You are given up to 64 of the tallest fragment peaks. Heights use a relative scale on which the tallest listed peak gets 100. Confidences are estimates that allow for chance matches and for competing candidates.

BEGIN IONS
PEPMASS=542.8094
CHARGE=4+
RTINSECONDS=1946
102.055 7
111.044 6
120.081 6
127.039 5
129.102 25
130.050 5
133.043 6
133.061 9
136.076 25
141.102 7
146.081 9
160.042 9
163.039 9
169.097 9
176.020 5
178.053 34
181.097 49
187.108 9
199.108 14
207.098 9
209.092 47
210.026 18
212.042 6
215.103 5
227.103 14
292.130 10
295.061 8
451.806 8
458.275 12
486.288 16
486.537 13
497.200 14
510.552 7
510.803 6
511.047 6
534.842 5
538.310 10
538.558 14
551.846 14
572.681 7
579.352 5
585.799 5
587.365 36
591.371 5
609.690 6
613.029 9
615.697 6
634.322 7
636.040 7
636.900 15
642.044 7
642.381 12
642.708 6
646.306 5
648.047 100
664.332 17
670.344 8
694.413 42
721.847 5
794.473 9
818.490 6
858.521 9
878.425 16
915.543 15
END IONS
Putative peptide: EPPEKTVDVAAEKKVVKITS
Confidence: 0.99
Chemical formula: C96H166N24O32 | Explained intensity: 53% | Organism: Homo sapiens | Neutral mass: 2167.208 Da | Order taken from the database: T6-V7, A11-E12, K13-I18, T19-S20
Fragment matches: y18 3+ = 648.047 | b2-H2O = 209.092 | y13 2+ = 694.413 | y11 2+ = 587.365 | b6-H2O = 664.332 | b8-H2O = 878.425 | y18 4+ = 486.288 | y12 2+ = 636.900 | y10 2+ = 551.846 | p-NH3 4+ = 538.558 | a2 = 199.108 | b2 = 227.103 | y18 4+ M+1 = 486.537 | p-H2O 4+ = 538.310 | internal-VD-CO = 187.108 | y16 2+ = 858.521 | y15 2+ = 794.473 | y2 = 207.098 | internal-PEKTVD = 670.344 | y8 2+ = 451.806 | y16 3+ = 572.681 | a1 = 102.055 | y19 4+ = 510.552 | y19 4+ M+1 = 510.803 | y17 3+ = 615.697 | internal-VD = 215.103

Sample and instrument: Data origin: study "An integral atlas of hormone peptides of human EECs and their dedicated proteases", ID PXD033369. The sample was sourced from Homo sapiens. Conditions of this sample: genotype: CPE knockout. Which protease was used? None; the peptides were measured undigested. Spectra from Orbitrap Exploris 480.